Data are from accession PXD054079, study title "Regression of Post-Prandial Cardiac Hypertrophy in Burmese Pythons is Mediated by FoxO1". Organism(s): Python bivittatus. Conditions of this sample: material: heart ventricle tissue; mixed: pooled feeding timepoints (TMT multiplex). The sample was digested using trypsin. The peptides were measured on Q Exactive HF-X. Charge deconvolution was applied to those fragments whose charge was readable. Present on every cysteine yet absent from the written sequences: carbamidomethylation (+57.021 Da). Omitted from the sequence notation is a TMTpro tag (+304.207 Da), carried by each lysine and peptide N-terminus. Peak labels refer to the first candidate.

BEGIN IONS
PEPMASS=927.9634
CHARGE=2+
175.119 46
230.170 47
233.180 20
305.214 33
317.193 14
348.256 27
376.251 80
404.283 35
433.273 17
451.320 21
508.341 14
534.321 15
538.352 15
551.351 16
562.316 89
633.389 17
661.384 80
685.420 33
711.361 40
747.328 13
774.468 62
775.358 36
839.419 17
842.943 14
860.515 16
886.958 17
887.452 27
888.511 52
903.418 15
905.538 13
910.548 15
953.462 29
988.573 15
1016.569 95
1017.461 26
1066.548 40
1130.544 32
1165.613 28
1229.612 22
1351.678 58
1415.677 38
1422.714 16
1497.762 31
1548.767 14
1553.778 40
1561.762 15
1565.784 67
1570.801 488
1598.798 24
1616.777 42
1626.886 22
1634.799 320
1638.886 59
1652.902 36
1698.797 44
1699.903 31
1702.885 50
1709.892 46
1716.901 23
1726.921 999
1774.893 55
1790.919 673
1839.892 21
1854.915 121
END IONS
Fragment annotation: 175.119 [y1]; 317.193 [y3]; 376.251 [b1]; 433.273 [b2]; 562.316 [b3]; 661.384 [b4]; 774.468 [b5]; 888.511 [b6]; 1016.569 [b7]; 775.358 [y7-CH4SO]; 903.418 [y8-CH4SO]; 1017.461 [y9-CH4SO]; 1130.544 [y10-CH4SO]; 1229.612 [y11-CH4SO]; 1415.677 [y13-CH4SO]; 348.256 [a1]; 534.321 [a3]; 633.389 [a4]; 860.515 [a6]; 988.573 [a7]; 1854.915 [prec]; 305.214 [cleaved tag]
Peptide call: AGEVLNQPM(ox)MM(ox)AAR
Posterior probability: 40%
Other possibilities: AGEVLNQPM(ox)M(ox)MAAR - 25%; AGEVLNQPMM(ox)M(ox)AAR - 25%
The fragments leave the site open.
From protein: Vinculin (VCL, A0A9F2N7E9)
Residues: 890-903
Protein's organism: Python bivittatus